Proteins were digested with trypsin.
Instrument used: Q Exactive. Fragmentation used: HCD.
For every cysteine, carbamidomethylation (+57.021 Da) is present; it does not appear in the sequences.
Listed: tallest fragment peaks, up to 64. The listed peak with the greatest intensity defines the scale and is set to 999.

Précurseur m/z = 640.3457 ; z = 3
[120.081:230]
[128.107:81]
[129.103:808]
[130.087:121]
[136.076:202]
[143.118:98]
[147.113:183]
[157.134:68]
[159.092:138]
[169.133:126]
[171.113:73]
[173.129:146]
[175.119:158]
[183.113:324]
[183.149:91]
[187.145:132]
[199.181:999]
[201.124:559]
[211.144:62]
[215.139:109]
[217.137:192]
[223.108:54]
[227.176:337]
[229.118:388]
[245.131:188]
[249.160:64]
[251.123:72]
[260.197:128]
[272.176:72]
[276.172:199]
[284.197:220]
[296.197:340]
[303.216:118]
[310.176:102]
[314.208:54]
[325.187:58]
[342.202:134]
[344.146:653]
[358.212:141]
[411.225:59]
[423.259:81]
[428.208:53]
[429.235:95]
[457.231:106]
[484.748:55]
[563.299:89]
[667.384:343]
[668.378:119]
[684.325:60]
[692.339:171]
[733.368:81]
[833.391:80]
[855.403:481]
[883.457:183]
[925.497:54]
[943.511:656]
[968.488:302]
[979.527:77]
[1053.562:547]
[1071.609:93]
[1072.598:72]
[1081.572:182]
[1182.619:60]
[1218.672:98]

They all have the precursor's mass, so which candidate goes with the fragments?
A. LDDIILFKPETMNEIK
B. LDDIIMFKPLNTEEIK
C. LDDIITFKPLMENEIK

B, i.e. LDDIIMFKPLNTEEIK.

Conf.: firm, 99%
Fragment assignments:
147.113	y1
260.197	y2
733.368	y6
943.511	y8
1071.609	y9
1218.672	y10
229.118	b2
344.146	b3
457.231	b4
129.103	y1-H2O
130.087	y1-NH3
925.497	y8-H2O
201.124	a2
429.235	a4
325.187	int PLN
342.202	int DII
684.325	int PLNTEE
120.081	F immonium